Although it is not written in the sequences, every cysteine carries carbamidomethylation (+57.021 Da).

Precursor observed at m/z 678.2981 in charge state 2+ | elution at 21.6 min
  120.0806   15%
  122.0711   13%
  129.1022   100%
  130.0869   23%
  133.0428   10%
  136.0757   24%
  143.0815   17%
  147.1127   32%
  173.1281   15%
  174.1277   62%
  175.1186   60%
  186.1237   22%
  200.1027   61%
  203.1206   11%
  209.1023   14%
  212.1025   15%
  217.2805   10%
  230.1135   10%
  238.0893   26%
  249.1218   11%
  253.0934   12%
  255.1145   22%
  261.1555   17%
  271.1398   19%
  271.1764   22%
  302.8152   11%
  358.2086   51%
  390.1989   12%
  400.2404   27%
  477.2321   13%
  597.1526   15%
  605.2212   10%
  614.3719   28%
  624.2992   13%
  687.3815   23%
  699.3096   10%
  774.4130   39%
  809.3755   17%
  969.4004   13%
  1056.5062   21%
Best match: VTDACGQFSGGEK (0.99)
Chemical formula: C55H86N16O22S | Mass error: -0.5 ppm | Bond coverage: 6 of 12 | Stretches of unproven order: V1-A4, G6-Q7, G10-E12
Ions assigned: 120.0806: F immonium; 129.1022: y1-H2O; 130.0869: y1-NH3; 133.0428: C(cam) immonium; 147.1127: y1; 173.1281: a2; 390.1989: y4; 477.2321: y5; 624.2992: y6; 809.3755: y8; 969.4004: y9

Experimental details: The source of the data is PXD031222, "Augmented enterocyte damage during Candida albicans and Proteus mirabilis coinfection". Species in the dataset: Candida albicans and Proteus mirabilis HI4320. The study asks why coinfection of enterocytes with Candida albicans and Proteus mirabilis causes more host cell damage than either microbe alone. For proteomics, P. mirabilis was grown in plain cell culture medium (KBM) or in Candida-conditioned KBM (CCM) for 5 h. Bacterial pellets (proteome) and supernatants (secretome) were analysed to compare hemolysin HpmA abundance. Recorded for this sample: strain: HI4320; medium: KBM cell culture medium; treatment: none (unconditioned medium); time: 5 h. Digestion was done with trypsin. Measurements were performed with Q Exactive HF as the instrument.